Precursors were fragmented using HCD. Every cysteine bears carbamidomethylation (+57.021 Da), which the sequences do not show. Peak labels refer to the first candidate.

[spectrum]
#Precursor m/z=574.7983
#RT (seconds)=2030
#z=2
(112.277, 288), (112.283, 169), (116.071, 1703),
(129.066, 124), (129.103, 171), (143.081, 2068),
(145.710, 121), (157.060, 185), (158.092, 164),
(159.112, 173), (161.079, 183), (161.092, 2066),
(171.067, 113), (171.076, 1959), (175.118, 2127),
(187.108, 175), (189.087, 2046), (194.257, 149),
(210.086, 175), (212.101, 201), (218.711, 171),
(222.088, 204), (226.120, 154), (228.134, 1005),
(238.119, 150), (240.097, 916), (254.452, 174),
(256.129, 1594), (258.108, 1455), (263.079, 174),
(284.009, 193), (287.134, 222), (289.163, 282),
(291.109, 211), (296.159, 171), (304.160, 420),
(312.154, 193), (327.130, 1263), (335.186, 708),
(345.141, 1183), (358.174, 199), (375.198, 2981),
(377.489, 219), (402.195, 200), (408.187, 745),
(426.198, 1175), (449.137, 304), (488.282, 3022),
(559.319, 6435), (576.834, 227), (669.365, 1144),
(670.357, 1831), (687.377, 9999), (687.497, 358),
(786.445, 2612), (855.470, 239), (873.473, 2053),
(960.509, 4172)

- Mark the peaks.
  y6 687.377, y5 559.319, y9 960.509, y4 488.282, y3 375.198, y7 786.445, y1 175.118, a2 161.092, y8 873.473, b2 189.087, b2-18 171.076, y6-17 670.357, b3-18 258.108, b4-18 345.141, y6-18 669.365, VQ internal 228.134, y6-18^2 335.186, y2 304.160, y8-18 855.470, y2-17 287.134, SSVQ internal 402.195, y3-17 358.174, SV internal 187.108, SV-28 internal 159.112, y1-17 158.092

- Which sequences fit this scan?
  STSSVQALAER
Assignment confidence: firm
Next best: none close

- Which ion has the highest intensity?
  m/z 687.377, ion y6, the last 6 residues (QALAER), charge 1+.